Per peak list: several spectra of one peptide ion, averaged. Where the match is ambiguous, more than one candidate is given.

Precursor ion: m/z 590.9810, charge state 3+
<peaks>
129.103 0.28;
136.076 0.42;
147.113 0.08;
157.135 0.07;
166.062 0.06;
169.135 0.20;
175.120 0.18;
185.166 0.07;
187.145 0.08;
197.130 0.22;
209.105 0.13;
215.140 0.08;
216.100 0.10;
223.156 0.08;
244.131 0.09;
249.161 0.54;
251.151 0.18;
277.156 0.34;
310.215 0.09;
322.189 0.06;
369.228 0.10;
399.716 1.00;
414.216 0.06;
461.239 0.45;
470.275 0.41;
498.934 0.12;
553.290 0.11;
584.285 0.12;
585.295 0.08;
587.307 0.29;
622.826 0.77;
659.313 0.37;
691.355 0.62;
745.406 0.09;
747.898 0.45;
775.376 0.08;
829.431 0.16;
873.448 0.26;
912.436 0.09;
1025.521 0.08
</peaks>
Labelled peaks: 136.076 imm Y, 175.120 y1, 209.105 int HA, 223.156 int LH-CO, 249.161 a2, 251.151 int LH, 277.156 b2, 322.189 int LHA, 369.228 y3, 399.716 y7++, 414.216 int YLH, 461.239 y12+++, 470.275 y4, 498.934 y13+++, 553.290 y14+++, 587.307 y10++, 622.826 y11++, 691.355 y12++, 745.406 b6, 747.898 y13++, 829.431 y14++
Peptide: IYLHAFLDGRDTPPR
Match confidence: 0.99
Formula: C81H123N23O22
Monoisotopic mass: 1769.9213 Da
Intensity explained: 72%
Bonds covered: 10 of 14
From protein: 2,3-bisphosphoglycerate-independent phosphoglycerate mutase (gpmI, P37689)
Position in protein: 146-160
Species: Escherichia coli
Residues whose order the peaks leave open: L7-D8, G9-D11

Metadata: Organism(s): Escherichia coli. Method used for fragmentation: HCD.